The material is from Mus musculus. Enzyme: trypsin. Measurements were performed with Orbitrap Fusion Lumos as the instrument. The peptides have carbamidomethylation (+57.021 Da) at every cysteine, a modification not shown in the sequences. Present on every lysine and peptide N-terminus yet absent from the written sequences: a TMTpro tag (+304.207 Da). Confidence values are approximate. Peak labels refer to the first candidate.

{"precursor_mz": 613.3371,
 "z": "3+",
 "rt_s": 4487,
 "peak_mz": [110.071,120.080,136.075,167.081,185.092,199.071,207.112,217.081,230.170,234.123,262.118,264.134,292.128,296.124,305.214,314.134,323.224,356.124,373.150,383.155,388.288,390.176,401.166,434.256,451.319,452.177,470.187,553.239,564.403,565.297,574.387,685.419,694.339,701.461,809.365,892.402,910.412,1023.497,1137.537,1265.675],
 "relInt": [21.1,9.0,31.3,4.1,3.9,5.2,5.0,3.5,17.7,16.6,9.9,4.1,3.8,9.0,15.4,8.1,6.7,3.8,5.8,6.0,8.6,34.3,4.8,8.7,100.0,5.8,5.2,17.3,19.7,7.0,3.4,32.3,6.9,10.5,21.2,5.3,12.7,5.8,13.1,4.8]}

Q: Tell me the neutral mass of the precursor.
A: Subtract 1.00728 from the m/z and multiply the result by 3: 1836.989 Da.

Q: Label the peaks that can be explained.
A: 451.319 -> y1 +K, 564.403 -> y2 +L, 701.461 -> y3 +H, 434.256 -> b1 +E, 565.297 -> b2 +M, 694.339 -> b3 +E, 809.365 -> b4 +D, 910.412 -> b5 +T, 1023.497 -> b6 +L, 1137.537 -> b7 +N, 892.402 -> b5-H2O, 199.071 -> internal-DT-H2O, 217.081 -> internal-DT, 110.071 -> H immonium, 305.214 -> cleaved tag

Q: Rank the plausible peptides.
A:
#1 EMEDTLNHLK - very strong